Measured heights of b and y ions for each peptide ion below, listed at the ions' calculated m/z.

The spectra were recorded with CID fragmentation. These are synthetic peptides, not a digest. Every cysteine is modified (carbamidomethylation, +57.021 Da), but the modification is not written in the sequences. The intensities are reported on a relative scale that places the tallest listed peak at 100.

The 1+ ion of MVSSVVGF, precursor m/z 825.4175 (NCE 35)
> (603.317,100) (b6)
> (504.249,91) (b5)
> (660.339,38) (b7)
> (595.309,13) (y6)
> (405.180,10) (b4)
> (318.148,7) (b3)
> (508.277,5) (y5)
> (322.176,4) (y3)
> (421.245,3) (y4)
> (694.377,2) (y7)

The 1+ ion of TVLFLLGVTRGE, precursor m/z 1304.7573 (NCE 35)
> (1100.683,100) (b10)
> (1157.704,33) (b11)
> (618.321,12) (y6)
> (731.405,12) (y7)
> (1104.641,11) (y10)
> (991.557,10) (y9)
> (744.465,9) (b7)
> (1203.710,9) (y11)
> (843.534,8) (b8)
> (844.489,8) (y8)
> (574.360,6) (b5)
> (461.276,5) (b4)
> (462.231,5) (y4)
> (944.582,5) (b9)
> (687.444,4) (b6)
> (561.299,2) (y5)

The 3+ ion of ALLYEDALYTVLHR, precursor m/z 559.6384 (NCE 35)
> (746.893,100) (y12++)
> (690.351,24) (y11++)
> (185.128,5) (b2)
> (608.820,4) (y10++)
> (298.213,3) (b3)
> (544.298,2) (y9++)

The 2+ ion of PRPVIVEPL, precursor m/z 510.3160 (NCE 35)
> (791.477,100) (b7)
> (229.155,58) (y2)
> (662.435,26) (b6)
> (444.769,22) (b8++)
> (563.366,9) (b5)
> (396.242,7) (b7++)
> (358.197,6) (y3)
> (254.161,4) (b2)
> (766.471,4) (y7)
> (457.266,3) (y4)
> (282.187,2) (b5++)
> (450.282,2) (b4)
> (331.721,1) (b6++)
> (351.214,1) (b3)

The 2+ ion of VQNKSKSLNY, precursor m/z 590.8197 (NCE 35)
> (953.505,100) (y8)
> (711.367,73) (y6)
> (500.283,59) (b9++)
> (885.515,52) (b8)
> (228.134,49) (b2)
> (477.256,34) (y8++)
> (541.285,30) (y9++)
> (772.431,30) (b7)
> (296.124,29) (y2)
> (839.462,29) (y7)
> (685.399,25) (b6)
> (279.156,15) (b5++)
> (624.335,15) (y5)
> (342.177,13) (b3)
> (557.304,13) (b5)
> (470.272,12) (b4)
> (443.261,11) (b8++)
> (496.240,8) (y4)
> (409.208,5) (y3)
> (182.081,4) (y1)
> (999.558,4) (b9)
> (386.719,3) (b7++)
> (343.203,2) (b6++)
> (420.235,2) (y7++)
> (312.671,1) (y5++)
> (1081.564,1) (y9)

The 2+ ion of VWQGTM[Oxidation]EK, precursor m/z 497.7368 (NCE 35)
> (709.319,100) (y6)
> (286.155,61) (b2)
> (581.260,60) (y5)
> (448.203,26) (y7++)
> (414.214,21) (b3)
> (355.163,4) (y6++)
> (471.235,3) (b4)
> (524.238,3) (y4)
> (895.398,3) (y7)
> (423.191,2) (y3)
> (848.361,2) (b7)
> (276.155,1) (y2)
> (719.318,1) (b6)